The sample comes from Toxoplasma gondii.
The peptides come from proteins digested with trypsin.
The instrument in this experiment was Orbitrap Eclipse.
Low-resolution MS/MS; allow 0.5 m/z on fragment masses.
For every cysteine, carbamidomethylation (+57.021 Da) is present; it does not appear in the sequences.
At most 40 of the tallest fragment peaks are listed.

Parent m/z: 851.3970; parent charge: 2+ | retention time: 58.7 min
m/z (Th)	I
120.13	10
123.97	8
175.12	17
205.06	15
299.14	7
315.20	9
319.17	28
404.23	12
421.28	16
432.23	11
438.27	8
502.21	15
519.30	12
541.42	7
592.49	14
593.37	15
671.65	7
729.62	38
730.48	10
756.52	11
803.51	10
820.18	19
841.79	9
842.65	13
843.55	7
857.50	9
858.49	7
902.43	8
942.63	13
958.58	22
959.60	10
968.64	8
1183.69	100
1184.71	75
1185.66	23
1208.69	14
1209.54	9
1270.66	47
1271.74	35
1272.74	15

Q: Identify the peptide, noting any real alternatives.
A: GM(+15.99)NLSPQTTYGDFVR
ID confidence: 99%

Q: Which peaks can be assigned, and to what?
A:
m/z 175.12: y1
m/z 421.28: y3
m/z 593.37: y5
m/z 756.52: y6
m/z 857.50: y7
m/z 958.58: y8
m/z 1183.69: y10
m/z 592.49: y10 2+
m/z 1270.66: y11
m/z 205.06: b2
m/z 319.17: b3
m/z 432.23: b4
m/z 519.30: b5
m/z 502.21: b5-NH3
m/z 404.23: a4
m/z 842.65: precursor-H2O 2+
m/z 120.13: imm F
m/z 959.60: y8 M+1
m/z 1184.71: y10 M+1
m/z 1271.74: y11 M+1

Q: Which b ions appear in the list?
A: b2, b3, b4 and b5.